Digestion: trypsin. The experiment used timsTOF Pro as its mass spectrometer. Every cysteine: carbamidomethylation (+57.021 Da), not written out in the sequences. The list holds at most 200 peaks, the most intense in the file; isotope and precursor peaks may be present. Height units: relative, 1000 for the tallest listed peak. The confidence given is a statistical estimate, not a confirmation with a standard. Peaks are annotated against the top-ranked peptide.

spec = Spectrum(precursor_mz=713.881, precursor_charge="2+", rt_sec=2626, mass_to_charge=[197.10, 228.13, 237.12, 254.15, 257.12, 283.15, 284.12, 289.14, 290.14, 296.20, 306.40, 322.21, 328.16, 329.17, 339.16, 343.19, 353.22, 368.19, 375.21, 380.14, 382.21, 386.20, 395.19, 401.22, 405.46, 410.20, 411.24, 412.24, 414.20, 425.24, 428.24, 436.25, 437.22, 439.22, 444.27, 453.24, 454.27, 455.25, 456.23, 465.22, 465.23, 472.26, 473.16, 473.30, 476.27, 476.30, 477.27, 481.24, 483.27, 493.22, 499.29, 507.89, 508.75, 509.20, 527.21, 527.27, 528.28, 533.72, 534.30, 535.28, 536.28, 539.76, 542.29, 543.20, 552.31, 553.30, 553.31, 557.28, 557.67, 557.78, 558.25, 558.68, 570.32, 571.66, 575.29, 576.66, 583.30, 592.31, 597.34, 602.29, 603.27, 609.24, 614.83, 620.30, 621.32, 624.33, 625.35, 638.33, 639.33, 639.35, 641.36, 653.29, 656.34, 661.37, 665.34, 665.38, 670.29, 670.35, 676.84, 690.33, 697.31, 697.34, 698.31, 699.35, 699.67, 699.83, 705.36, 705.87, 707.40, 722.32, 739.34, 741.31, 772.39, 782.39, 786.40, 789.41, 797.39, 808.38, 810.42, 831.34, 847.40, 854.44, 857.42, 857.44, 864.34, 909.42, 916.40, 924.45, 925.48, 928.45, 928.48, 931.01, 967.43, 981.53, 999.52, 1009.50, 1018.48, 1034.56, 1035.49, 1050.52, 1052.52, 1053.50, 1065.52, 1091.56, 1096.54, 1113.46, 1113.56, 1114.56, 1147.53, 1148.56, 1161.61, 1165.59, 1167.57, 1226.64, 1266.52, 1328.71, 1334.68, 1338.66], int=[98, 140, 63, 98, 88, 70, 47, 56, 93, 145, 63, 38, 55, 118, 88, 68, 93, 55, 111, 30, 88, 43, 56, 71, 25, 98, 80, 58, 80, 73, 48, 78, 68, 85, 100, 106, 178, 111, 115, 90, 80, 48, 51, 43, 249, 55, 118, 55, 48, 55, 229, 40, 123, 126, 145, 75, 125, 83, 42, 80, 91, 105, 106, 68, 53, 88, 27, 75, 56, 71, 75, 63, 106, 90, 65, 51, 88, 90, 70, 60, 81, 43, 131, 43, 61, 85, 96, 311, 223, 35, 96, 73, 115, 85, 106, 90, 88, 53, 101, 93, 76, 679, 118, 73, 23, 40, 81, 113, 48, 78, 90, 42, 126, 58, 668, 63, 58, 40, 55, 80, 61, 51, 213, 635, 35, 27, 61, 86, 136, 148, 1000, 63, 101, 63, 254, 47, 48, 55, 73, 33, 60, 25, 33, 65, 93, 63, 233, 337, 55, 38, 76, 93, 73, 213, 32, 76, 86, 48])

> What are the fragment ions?
476.27 = y4, 786.40 = y6 +FY, 857.44 = y7 +A, 928.48 = y8 +A, 999.52 = y9 +A, 1113.56 = y10 +N, 557.28 = y10²⁺, 1226.64 = y11 +L, 428.24 = b4, 499.29 = b5 +A, 570.32 = b6 +A, 641.36 = b7 +A, 1052.52 = b10 +FYT, 1167.57 = b11 +D, 621.32 = y5-H2O, 456.23 = y8-NH3²⁺, 1096.54 = y10-NH3, 296.20 = b3-H2O, 552.31 = b6-H2O, 553.30 = b6-NH3, 624.33 = b7-NH3, 705.36 = parent-NH3²⁺, 328.16 = NAAA internal, 380.14 = YTD internal, 527.21 = FYTD internal, 477.27 = y4 M+1, 553.31 = b6-H2O M+1, 557.78 = y10²⁺ M+1, 705.87 = parent-NH3²⁺ M+1

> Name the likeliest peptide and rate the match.
VTLNAAAFYTDIK, 0.99

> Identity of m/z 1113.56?
What appears at m/z 1113.56 is y10, namely the last 10 residues (NAAAFYTDIK), charge 1+.